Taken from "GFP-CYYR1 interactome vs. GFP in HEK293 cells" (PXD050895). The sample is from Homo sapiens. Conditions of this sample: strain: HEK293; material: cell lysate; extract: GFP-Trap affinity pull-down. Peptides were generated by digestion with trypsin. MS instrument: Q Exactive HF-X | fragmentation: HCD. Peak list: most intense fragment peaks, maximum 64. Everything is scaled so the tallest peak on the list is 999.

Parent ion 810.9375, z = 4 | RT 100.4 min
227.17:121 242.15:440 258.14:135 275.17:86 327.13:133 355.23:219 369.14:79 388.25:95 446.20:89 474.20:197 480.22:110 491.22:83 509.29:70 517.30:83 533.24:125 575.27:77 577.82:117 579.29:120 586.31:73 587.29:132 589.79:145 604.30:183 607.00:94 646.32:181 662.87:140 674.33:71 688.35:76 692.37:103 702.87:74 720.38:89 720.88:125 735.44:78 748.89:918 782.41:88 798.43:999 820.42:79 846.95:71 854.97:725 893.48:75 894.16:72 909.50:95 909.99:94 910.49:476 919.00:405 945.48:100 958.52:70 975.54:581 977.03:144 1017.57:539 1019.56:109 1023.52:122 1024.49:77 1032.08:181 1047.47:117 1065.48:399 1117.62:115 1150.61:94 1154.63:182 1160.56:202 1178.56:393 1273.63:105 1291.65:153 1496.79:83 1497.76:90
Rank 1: QSGAFLSTSEGLILQLVGDAVHPQFKEIQK
Reliability: 0.99
Elemental formula: C146H234N38O45 | Monoisotopic mass: 3239.7190 Da | Matched intensity: 76% | Bond coverage: 16 of 29 | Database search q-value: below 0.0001 | Source protein: Isochorismatase domain-containing protein 2 (ISOC2, Q96AB3) | Protein positions: 153-182 | Species: Homo sapiens | Precursor neutral mass: 3239.721 Da | Stretches of unproven order: Q1-F5, S7-G11, A20-V21, P23-K26, Q29-K30
Fragment assignments: 227.17: internal LI, 242.15: internal LQ, 258.14: y2-NH3, 275.17: y2, 327.13: b4-NH3, 355.23: internal ILQ, 388.25: y3, 474.20: b5-NH3, 491.22: b5, 509.29: y8(2+), 517.30: y4, 577.82: y9(2+), 587.29: b6-NH3, 604.30: b6, 662.87: y11(2+), 720.38: y12(2+), 720.88: y12(2+) isotope, 748.89: y13(2+), 798.43: y14(2+), 854.97: y15(2+), 909.99: y16-H2O(2+), 910.49: y16-NH3(2+), 919.00: y16(2+), 975.54: y17(2+), 1017.57: y8, 1032.08: y18(2+), 1047.47: b11-H2O, 1065.48: b11, 1154.63: y9, 1160.56: b12-H2O, 1178.56: b12, 1273.63: b13-H2O, 1291.65: b13, 1496.79: y13